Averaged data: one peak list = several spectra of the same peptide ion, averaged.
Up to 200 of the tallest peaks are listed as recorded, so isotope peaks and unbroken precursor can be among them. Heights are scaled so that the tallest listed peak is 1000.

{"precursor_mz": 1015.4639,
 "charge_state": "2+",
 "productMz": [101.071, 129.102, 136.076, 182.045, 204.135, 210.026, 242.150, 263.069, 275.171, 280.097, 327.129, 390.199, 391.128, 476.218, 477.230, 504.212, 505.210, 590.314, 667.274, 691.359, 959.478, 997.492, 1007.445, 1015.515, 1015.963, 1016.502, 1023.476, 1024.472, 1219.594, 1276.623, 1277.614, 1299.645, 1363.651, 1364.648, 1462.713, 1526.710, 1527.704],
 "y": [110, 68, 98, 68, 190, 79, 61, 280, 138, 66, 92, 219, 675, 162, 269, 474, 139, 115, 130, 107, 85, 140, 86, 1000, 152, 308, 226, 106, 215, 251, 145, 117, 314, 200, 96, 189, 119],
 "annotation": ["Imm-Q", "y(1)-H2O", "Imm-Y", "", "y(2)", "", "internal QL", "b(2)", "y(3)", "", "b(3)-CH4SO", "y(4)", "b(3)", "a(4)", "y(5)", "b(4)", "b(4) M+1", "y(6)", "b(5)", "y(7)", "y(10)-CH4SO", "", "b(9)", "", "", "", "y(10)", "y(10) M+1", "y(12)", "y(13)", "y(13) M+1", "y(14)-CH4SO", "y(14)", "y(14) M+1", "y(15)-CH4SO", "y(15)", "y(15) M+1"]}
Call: DM(+15.99)QLYSGPVGM(+15.99)QTLSN(+0.98)AGK, high
Modified residues: oxidation on M2, oxidation on M11 and deamidation on N16 | Monoisotopic mass: 2028.9132 Da | Residues the ladder does not order: D1-M2, P8-V9, G10-Q12, G18-K19

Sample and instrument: The origin of the sample is Escherichia coli. For these spectra the fragmentation method was HCD.